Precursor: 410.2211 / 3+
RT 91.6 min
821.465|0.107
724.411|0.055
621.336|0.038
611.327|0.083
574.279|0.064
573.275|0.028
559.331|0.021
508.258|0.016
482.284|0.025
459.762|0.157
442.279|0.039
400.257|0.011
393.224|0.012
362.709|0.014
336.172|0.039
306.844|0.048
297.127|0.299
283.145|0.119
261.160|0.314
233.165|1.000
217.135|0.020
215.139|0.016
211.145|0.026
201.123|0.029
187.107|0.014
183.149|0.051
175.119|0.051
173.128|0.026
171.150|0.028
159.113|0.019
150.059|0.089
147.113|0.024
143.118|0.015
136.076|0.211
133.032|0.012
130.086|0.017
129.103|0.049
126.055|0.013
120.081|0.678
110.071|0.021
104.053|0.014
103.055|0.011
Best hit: FYPPLEAHVR, very high
Modified residues: none
Chemical formula: C59H85N15O14
Matched intensity: 40%
Bonds covered: 6 of 9
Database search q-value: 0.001
Species: Gallus gallus
Fragment assignments: 110.07 -> Imm-H; 120.08 -> Imm-F; 136.08 -> Imm-Y; 175.12 -> y1+; 283.15 -> a2+; 306.84 -> y8+++; 362.71 -> y6++; 459.76 -> y8++; 482.28 -> y4+; 611.33 -> y5+; 724.41 -> y6+; 821.47 -> y7+

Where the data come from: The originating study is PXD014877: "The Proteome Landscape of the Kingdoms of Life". The sample: organism: Gallus gallus; fraction: high-pH fraction 7. Cleaved with trypsin. Note that the data were acquired on Q Exactive with HCD fragmentation.